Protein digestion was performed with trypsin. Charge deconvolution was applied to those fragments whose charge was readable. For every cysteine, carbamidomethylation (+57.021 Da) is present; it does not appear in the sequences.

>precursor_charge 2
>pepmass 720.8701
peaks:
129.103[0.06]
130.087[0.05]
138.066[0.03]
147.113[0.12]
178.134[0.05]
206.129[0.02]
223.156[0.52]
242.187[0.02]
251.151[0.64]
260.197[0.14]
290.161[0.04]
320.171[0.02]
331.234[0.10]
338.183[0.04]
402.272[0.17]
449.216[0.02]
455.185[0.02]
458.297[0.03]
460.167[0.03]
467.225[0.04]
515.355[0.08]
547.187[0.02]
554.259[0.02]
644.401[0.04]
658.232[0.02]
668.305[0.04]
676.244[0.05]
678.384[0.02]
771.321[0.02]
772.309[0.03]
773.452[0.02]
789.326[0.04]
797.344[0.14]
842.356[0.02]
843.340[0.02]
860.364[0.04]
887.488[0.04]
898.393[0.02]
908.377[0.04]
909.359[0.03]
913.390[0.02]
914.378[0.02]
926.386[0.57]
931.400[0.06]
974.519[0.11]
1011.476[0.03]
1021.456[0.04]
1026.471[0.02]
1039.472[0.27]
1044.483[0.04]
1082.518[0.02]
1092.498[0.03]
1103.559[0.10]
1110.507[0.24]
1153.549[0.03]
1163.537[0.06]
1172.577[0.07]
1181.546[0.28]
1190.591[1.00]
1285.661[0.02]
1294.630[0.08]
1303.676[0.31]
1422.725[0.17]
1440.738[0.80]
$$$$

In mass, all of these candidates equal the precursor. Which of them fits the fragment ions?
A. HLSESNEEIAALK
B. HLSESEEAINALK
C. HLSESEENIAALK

A = HLSESNEEIAALK. Counting the matched b and y ions gives 22 for A, 15 for B and 19 for C.

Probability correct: 99%
Fragment matches: 147.113 [y1], 260.197 [y2], 331.234 [y3], 402.272 [y4], 515.355 [y5], 644.401 [y6], 887.488 [y8], 974.519 [y9], 1103.559 [y10], 1190.591 [y11], 1303.676 [y12], 251.151 [b2], 338.183 [b3], 467.225 [b4], 554.259 [b5], 668.305 [b6], 797.344 [b7], 926.386 [b8], 1039.472 [b9], 1110.507 [b10], 1181.546 [b11], 1294.630 [b12], 129.103 [y1-H2O], 130.087 [y1-NH3], 242.187 [y2-H2O], 1172.577 [y11-H2O], 1285.661 [y12-H2O], 320.171 [b3-H2O], 449.216 [b4-H2O], 908.377 [b8-H2O], 909.359 [b8-NH3], 455.185 [b8-NH3++], 1021.456 [b9-H2O], 1092.498 [b10-H2O], 1163.537 [b11-H2O], 223.156 [a2], 898.393 [a8], 1011.476 [a9], 1082.518 [a10], 1153.549 [a11], 1440.738 [precursor], 460.167 [int(ESNE)]